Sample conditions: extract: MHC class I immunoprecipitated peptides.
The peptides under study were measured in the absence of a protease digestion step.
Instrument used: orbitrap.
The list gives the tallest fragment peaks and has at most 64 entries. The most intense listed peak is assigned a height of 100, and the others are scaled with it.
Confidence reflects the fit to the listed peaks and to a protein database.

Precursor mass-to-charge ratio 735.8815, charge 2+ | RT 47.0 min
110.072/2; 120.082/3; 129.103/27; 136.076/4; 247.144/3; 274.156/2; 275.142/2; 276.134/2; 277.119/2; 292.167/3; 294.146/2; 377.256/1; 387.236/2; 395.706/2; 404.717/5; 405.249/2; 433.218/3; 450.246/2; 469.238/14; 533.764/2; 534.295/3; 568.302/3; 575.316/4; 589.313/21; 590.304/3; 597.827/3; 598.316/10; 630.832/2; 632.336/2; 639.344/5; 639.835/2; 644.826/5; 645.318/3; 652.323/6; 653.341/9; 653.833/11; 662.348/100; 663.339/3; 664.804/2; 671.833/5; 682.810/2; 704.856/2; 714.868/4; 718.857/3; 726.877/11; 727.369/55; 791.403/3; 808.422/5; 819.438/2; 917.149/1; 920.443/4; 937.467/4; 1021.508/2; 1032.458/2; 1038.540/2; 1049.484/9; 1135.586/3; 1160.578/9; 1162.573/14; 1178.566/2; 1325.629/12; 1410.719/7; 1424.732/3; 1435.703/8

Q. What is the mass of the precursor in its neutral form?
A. 1469.748 Da, which is the difference m/z − 1.00728 multiplied by 2.

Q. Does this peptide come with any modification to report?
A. None to report.

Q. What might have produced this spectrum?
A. {"KYLEERAMRQF": "99%"}

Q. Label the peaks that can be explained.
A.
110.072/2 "n/a"; 120.082/3 "immonium F"; 129.103/27 "n/a"; 136.076/4 "immonium Y"; 247.144/3 "n/a"; 274.156/2 "b2-H2O"; 275.142/2 "b2-NH3"; 276.134/2 "y2-H2O"; 277.119/2 "y2-NH3"; 292.167/3 "b2"; 294.146/2 "y2"; 377.256/1 "a3"; 387.236/2 "b3-H2O"; 395.706/2 "n/a"; 404.717/5 "y6^2"; 405.249/2 "b3"; 433.218/3 "y3-NH3"; 450.246/2 "y3"; 469.238/14 "y7^2"; 533.764/2 "y8^2"; 534.295/3 "b4"; 568.302/3 "n/a"; 575.316/4 "n/a"; 589.313/21 "b9^2"; 590.304/3 "y9^2"; 597.827/3 "n/a"; 598.316/10 "n/a"; 630.832/2 "n/a"; 632.336/2 "n/a"; 639.344/5 "n/a"; 639.835/2 "n/a"; 644.826/5 "b10-NH3^2"; 645.318/3 "b5-H2O"; 652.323/6 "y5"; 653.341/9 "b10^2"; 653.833/11 "n/a"; 662.348/100 "n/a"; 663.339/3 "b5"; 664.804/2 "n/a"; 671.833/5 "y10^2"; 682.810/2 "n/a"; 704.856/2 "n/a"; 714.868/4 "n/a"; 718.857/3 "n/a"; 726.877/11 "parent-H2O^2"; 727.369/55 "parent-NH3^2"; 791.403/3 "y6-NH3"; 808.422/5 "y6"; 819.438/2 "b6"; 917.149/1 "n/a"; 920.443/4 "y7-NH3"; 937.467/4 "y7"; 1021.508/2 "b8"; 1032.458/2 "n/a"; 1038.540/2 "n/a"; 1049.484/9 "y8-NH3"; 1135.586/3 "n/a"; 1160.578/9 "b9-NH3"; 1162.573/14 "y9-NH3"; 1178.566/2 "n/a"; 1325.629/12 "y10-NH3"; 1410.719/7 "n/a"; 1424.732/3 "n/a"; 1435.703/8 "n/a"

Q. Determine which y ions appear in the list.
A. y2, y3, y5, y6, y7, y8, y9 and y10.